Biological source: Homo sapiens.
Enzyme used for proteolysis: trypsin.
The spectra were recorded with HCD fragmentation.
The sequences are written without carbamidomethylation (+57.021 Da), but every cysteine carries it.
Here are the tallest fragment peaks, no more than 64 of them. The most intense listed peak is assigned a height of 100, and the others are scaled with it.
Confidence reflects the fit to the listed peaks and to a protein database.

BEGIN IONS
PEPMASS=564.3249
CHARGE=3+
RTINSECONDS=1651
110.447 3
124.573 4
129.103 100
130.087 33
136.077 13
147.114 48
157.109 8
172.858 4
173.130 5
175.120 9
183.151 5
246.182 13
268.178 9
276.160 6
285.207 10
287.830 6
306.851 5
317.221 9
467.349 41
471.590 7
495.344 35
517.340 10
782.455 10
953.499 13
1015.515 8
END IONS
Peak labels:
y1 +K: 147.114
y2 +V: 246.182
y3 +A: 317.221
y5 +TV: 517.340
y9: 953.499
b2 +RK: 285.207
b4 +PL: 495.344
y1-H2O: 129.103
y1-NH3: 130.087
b2-NH3: 268.178
a4: 467.349
imm. Y: 136.077
Shortlist:
1. RKPLKDGN(deam)TYTVAVK 99%
Mods: deamidation on N8
Monoisotopic mass: 1689.9414 Da
Error: +6.8 ppm
Matched intensity: 80%
Taxon: Homo sapiens
Measured neutral mass: 1689.953 Da